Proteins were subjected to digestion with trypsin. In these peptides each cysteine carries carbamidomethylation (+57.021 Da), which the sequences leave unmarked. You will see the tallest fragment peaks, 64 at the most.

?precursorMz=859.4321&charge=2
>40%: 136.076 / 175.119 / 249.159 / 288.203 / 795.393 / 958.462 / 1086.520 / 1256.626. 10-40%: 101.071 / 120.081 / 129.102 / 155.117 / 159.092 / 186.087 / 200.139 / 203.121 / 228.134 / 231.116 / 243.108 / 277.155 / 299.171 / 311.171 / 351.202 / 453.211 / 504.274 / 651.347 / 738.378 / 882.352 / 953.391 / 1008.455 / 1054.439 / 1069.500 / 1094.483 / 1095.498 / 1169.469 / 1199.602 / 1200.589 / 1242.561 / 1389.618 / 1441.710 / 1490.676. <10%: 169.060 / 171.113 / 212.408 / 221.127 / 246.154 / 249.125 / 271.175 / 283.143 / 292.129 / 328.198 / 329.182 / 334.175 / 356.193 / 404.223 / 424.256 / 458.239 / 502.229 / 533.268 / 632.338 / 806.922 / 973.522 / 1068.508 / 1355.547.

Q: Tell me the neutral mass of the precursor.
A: Take the m/z, subtract 1.00728, multiply what remains by 2, and you get 1716.850 Da.

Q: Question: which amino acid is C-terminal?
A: Residue: arginine (R).

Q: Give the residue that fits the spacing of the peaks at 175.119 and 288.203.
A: Observed 113.084, residue mass 113.084, matched to leucine or isoleucine (L/I).

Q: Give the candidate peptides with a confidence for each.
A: {"YLGQGLQYGSFTDLR": "99%"}

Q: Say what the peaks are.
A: 288.203 = y2, 136.076 = imm. Y, 958.462 = y8, 795.393 = y7, 249.159 = a2, 1086.520 = y9, 1256.626 = y11, 175.119 = y1, 277.155 = b2, 1441.710 = y13, 1069.500 = y9-NH3, 101.071 = imm. Q, 120.081 = imm. F, 243.108 = GQG internal, 186.087 = GQ internal, 1199.602 = y10, 651.347 = y5, 299.171 = LGQ internal, 738.378 = y6, 504.274 = y4, 334.175 = b3, 1068.508 = y9-H2O, 171.113 = LG internal, 271.175 = y2-NH3, 502.229 = b5-NH3, 356.193 = LGQG internal, 249.125 = FT internal, 292.129 = QY internal, 221.127 = FT-CO internal, 632.338 = b6

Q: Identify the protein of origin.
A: Protein bassoon (Bsn, O88737), residues 2037 to 2051.

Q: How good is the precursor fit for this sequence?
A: The theoretical m/z is 859.4308, which gives an error of +1.5 ppm.